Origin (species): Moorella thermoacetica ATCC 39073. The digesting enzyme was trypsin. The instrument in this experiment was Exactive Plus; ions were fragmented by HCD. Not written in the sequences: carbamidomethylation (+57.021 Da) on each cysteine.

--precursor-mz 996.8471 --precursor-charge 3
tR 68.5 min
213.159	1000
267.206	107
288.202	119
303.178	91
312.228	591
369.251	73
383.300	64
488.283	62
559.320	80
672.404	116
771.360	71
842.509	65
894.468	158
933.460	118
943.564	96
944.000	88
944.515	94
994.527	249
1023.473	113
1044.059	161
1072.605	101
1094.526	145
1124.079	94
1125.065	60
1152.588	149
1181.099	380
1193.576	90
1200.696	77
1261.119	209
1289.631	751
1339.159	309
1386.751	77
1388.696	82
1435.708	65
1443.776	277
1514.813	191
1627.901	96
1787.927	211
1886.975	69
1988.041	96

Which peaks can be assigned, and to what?
288.202 [y(2)+ +LR], 488.283 [y(4)+ +AE], 559.320 [y(5)+ +A], 672.404 [y(6)+ +L], 842.509 [y(8)+ +GI], 943.564 [y(9)+ +T], 1072.605 [y(10)+ +E], 1200.696 [y(11)+ +K], 1386.751 [y(13)+ +GE], 1443.776 [y(14)+ +G], 1514.813 [y(15)+ +A], 1627.901 [y(16)+ +L], 1787.927 [y(17)+ +C], 894.468 [y(17)++], 944.000 [y(18)++ +V], 1988.041 [y(19)+ +T], 994.527 [y(19)++], 1044.059 [y(20)++ +V], 1124.079 [y(21)++ +C], 1152.588 [y(22)++ +G], 1181.099 [y(23)++ +G], 1261.119 [y(24)++ +C], 1289.631 [y(25)++ +G], 1339.159 [y(26)++ +V], 1388.696 [y(27)++ +V], 213.159 [b(2)+ +VL], 312.228 [b(3)+ +V], 369.251 [int LVVG]

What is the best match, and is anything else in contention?
VLVVGCGGCVTVCLAGGEKETGILAAELR (prob. 99%)

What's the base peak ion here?
m/z 213.159 is labelled b(2)+, which refers to the first 2 residues (VL), charge 1+.